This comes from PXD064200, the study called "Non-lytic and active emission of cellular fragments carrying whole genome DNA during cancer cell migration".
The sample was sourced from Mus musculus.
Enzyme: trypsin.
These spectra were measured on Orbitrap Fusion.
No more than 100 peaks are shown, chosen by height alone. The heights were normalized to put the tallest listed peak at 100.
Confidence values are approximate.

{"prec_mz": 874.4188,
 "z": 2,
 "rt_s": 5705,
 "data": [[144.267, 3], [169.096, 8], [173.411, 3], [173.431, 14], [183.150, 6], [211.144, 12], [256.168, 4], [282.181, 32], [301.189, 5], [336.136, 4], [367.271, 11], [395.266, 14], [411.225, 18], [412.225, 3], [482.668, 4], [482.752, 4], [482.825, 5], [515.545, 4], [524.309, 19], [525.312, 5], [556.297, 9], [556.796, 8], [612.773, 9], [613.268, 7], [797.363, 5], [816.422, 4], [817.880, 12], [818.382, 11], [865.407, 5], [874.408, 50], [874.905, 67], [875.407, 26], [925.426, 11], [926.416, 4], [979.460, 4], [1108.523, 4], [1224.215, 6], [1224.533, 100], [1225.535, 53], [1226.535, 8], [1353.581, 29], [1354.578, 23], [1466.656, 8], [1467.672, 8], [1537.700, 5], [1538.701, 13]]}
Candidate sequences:
#1 LPAIEPSDQGQYLC[Carboxymethyl]R - confident
Error: -0.9 ppm
Explained intensity: 62%
Bond coverage: 8 of 14
Protein's organism: Mus musculus
Measured neutral mass: 1746.823 Da
Residues the ladder does not order: P6-D8, G10-L13, C14-R15
Identified fragments: 336.136 (y2); 797.363 (y6); 925.426 (y7); 1224.533 (y10); 612.773 (y10++); 1353.581 (y11); 1466.656 (y12); 1537.700 (y13); 817.880 (y14++); 211.144 (b2); 282.181 (b3); 395.266 (b4); 524.309 (b5); 183.150 (a2); 367.271 (a4); 865.407 (parent-H2O++); 169.096 (int PA); 411.225 (int PAIE); 412.225 (int PAIE 13C); 525.312 (b5 13C); 818.382 (y14++ 13C); 1225.535 (y10 13C); 1226.535 (y10 13C2); 1354.578 (y11 13C)